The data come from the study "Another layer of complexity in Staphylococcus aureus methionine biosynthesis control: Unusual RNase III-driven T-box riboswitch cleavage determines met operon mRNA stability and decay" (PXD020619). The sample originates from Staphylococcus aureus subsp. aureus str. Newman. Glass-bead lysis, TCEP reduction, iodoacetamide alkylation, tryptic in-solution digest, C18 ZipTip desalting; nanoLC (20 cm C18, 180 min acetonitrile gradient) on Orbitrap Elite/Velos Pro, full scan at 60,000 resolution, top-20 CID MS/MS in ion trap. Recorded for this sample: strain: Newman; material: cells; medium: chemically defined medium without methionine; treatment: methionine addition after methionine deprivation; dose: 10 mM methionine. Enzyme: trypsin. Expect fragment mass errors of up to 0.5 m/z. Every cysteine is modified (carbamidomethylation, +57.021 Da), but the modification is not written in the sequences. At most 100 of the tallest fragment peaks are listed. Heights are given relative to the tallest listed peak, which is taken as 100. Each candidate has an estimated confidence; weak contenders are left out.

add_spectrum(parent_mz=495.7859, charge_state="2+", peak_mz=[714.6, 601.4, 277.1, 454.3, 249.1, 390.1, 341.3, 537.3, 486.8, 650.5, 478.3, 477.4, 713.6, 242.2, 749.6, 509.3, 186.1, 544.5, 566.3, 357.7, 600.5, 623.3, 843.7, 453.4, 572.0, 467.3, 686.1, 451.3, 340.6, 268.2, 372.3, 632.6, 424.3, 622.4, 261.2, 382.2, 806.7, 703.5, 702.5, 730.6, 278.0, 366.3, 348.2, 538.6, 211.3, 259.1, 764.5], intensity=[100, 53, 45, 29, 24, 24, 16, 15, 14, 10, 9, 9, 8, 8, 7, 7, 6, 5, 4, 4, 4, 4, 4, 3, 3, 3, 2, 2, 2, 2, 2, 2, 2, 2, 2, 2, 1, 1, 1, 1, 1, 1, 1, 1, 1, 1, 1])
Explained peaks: y2 at 242.2; a2 at 249.1; b2 at 277.1; y3 at 341.3; b3-H2O at 372.3; b3 at 390.1; y4 at 454.3; precursor-H2O++ at 486.8; a4 at 509.3; b4 at 537.3; y5 at 601.4; b5 at 650.5; y6 at 714.6; b6 at 749.6
Proposed peptide: FELFIVGR[Label:13C(6)15N(4)]
P(correct): 0.99
Close rivals: none
PTMs: a heavy SILAC label on R8
Chemical formula: C42[13C]6H73N7[15N]4O11
Theoretical neutral mass: 989.5574 Da
Precursor error: -0.1 ppm
Explained intensity: 78%
Backbone bonds with an ion: 5 of 7
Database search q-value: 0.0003
Stretches of unproven order: F1-E2, G7-R8